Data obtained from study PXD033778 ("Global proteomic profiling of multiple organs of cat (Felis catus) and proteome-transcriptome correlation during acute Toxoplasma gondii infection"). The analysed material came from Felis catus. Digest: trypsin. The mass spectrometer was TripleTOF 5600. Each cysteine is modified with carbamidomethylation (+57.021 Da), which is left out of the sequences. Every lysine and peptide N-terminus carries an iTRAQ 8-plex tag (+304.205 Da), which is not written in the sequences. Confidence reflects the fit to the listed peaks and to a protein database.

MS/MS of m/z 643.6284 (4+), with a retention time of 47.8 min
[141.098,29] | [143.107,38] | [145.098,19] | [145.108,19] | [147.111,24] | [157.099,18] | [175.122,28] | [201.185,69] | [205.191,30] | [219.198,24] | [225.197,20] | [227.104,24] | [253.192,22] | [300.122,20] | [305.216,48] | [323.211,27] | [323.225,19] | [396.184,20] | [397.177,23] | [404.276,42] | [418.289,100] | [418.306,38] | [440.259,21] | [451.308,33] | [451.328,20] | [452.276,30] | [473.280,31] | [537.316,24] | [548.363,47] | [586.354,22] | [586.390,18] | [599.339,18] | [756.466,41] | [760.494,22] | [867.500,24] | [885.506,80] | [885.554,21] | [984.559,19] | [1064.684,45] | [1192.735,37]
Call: VLKDQPPNSVEGLLNALR
How sure: 90%
Mods: only the fixed ones; Formula: C100[13C]14H195N31[15N]2O33; Error: -6.2 ppm; Protein match: CYFIP related Rac1 interactor B (CYRIB, A0ABI7WMQ5); Position in protein: 365-382; Neutral mass: 2570.484 Da; Residues whose order the peaks leave open: L2-D4, P6-V10, G12-L13, N15-R18
Assignments:
m/z 885.51: y8
m/z 1064.68: b4
m/z 404.28: b1
m/z 756.47: y7
m/z 1192.74: b5
m/z 473.28: y4
m/z 867.50: y8-H2O
m/z 586.35: y5
m/z 396.18: internal-PPNS
m/z 984.56: b13-H2O++